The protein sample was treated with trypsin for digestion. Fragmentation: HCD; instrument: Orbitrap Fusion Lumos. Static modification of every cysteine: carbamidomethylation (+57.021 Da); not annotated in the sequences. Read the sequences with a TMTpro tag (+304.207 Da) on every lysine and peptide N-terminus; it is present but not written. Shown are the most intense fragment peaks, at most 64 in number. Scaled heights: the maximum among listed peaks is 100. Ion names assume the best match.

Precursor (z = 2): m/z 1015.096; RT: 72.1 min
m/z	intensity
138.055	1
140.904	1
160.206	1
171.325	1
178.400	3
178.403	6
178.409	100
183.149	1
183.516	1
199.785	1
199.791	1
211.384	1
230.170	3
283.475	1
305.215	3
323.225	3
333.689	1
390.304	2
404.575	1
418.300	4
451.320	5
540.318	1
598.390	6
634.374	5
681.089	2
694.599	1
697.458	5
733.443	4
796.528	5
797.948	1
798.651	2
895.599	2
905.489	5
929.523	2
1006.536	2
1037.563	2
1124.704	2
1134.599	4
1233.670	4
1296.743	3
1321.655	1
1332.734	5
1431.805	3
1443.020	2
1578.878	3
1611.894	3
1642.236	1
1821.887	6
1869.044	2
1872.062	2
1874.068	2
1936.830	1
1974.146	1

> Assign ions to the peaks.
y2 = 598.39, y1 = 451.32, b6 = 905.49, b3 = 634.37, y3 = 697.46, b10 = 1332.73, y4 = 796.53, b1 = 418.30, b4 = 733.44, b9 = 1233.67, b8 = 1134.60, b11 = 1431.81, y9 = 1296.74, tag ion = 305.22, y12 = 1611.89, b12 = 1578.88, a1 = 390.30, y7 = 1124.70, b7 = 1006.54, y5 = 895.60

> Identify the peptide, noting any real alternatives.
LSEVGDTQVVVFK (confidence 99%)